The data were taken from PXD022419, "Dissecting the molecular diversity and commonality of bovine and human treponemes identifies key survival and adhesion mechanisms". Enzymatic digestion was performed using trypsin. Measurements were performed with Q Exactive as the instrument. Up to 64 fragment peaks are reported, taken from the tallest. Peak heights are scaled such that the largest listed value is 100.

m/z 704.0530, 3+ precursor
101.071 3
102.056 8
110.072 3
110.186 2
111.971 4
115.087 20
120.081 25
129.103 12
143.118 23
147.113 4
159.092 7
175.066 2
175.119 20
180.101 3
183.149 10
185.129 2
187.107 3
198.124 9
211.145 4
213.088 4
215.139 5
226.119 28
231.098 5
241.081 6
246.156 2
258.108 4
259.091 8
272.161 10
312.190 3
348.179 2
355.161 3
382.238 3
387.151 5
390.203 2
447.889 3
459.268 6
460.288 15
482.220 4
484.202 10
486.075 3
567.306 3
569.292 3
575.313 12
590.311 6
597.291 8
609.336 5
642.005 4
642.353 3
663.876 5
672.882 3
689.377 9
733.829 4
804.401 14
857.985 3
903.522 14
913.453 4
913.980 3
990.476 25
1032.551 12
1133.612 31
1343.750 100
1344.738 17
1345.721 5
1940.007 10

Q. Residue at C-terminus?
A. Arginine, i.e. R.

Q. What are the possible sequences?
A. GIPQEELPLTESLKDTIAR
Posterior probability: 0.99

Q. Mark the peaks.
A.
175.119: y1+ +R
246.156: y2+ +A
460.288: y4+ +TI
575.313: y5+ +D
903.522: y8+ +SLK
1032.551: y9+ +E
1133.612: y10+ +T
567.306: y10++
1343.750: y12+ +PL
1940.007: y17+
663.876: y12-NH3++
143.118: a2+
183.149: internal-IP-CO
185.129: internal-IA
198.124: internal-PQ-CO
211.145: internal-IP
213.088: internal-TE-H2O
215.139: internal-LT
226.119: internal-PQ
231.098: internal-TE
241.081: internal-EE-H2O
258.108: internal-QE
259.091: internal-EE
312.190: internal-PLT
355.161: internal-PQE
387.151: internal-QEE
484.202: internal-PQEE
101.071: immonium Q
102.056: immonium E
Apparently also in the isolation window: SAIM(+15.99)WDVMGGVAR, charge 2, m/z 704.84; its peaks: b3+ 272.161, y5+ 459.268, y7+ 689.377, y8+ 804.401, y9+ 990.476